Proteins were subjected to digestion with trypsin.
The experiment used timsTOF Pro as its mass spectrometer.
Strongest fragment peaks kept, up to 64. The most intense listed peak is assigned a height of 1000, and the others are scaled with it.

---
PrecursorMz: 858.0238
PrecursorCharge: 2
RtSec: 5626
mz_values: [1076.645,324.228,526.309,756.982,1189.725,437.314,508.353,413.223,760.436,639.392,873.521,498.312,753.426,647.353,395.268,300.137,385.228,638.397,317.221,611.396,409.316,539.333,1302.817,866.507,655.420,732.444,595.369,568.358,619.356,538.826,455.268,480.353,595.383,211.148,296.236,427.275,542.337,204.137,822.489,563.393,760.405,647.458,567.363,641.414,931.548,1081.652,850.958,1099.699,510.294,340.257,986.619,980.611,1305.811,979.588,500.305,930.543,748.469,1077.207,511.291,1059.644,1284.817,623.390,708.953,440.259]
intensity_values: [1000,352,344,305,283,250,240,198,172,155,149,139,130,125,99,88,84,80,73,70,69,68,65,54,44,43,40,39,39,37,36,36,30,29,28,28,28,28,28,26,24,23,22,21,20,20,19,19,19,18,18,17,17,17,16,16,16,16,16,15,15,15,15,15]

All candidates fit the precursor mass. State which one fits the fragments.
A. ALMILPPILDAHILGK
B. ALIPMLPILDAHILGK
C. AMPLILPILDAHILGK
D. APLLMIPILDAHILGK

C, namely AMPLILPILDAHILGK.

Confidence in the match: very strong
Annotation: 204.137 y2, 317.221 y3, 567.363 y5, 638.397 y6, 753.426 y7, 866.507 y8, 979.588 y9, 1076.645 y10, 538.826 y10 2+, 1189.725 y11, 595.369 y11 2+, 1302.817 y12, 756.982 y14 2+, 822.489 y15 2+, 300.137 b3, 413.223 b4, 526.309 b5, 639.392 b6, 1284.817 y12-H2O, 748.469 y14-NH3 2+, 1059.644 b10-H2O, 385.228 a4, 498.312 a5, 611.396 a6, 324.228 internal PLI, 340.257 internal LIL, 437.314 internal PLIL, 455.268 internal MPLI, 510.294 internal PILDA, 647.353 internal PILDAH